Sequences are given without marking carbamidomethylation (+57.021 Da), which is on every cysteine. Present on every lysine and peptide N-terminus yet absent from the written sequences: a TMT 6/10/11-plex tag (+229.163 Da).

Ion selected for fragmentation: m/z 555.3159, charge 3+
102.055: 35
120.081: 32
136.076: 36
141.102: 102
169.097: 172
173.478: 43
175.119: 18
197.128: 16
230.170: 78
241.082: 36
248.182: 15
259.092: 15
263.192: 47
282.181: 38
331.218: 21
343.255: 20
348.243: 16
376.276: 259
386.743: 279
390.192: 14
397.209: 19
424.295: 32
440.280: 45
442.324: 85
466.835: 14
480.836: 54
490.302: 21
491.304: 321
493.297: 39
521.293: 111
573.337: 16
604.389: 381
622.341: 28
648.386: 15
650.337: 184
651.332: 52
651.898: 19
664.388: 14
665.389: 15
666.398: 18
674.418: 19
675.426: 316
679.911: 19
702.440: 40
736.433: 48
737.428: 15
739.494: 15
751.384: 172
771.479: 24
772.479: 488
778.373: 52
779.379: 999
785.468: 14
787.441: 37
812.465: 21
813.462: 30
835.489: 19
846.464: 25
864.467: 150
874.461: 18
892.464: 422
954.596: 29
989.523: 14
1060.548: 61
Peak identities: 376.276 [y1] | 491.304 [y2] | 604.389 [y3] | 675.426 [y4] | 772.479 [y5] | 386.743 [y5(2+)] | 331.218 [b1] | 521.293 [b2] | 650.337 [b3] | 779.379 [b4] | 892.464 [b5] | 989.523 [b6] | 1060.548 [b7] | 874.461 [b5-H2O] | 493.297 [a2] | 622.341 [a3] | 751.384 [a4] | 864.467 [a5] | 141.102 [int PA-CO] | 169.097 [int PA] | 241.082 [int EE-H2O] | 259.092 [int EE] | 282.181 [int IPA] | 397.209 [int PALD] | 102.055 [immonium E] | 230.170 [whole tag]
Best candidate: TW[Trp->Kynurenin]EEIPALDK (0.90)
PTMs: oxidation to kynurenine on W2
Molecular formula: C70[13C]8H124N14[15N]2O23
Calculated monoisotopic mass: 1662.9234 Da
Matched intensity: 82%
Backbone bonds with an ion: 9 of 9
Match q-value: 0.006
Precursor neutral mass: 1662.926 Da
Order not fixed by the main ion series: none

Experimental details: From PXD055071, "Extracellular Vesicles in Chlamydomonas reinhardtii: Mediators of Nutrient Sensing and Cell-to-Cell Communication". Material from Chlamydomonas reinhardtii was analysed. Sample details: material: extracellular vesicles from culture medium. Digestion enzyme: trypsin. The measurements used Orbitrap Fusion as the mass spectrometer and HCD for fragmentation.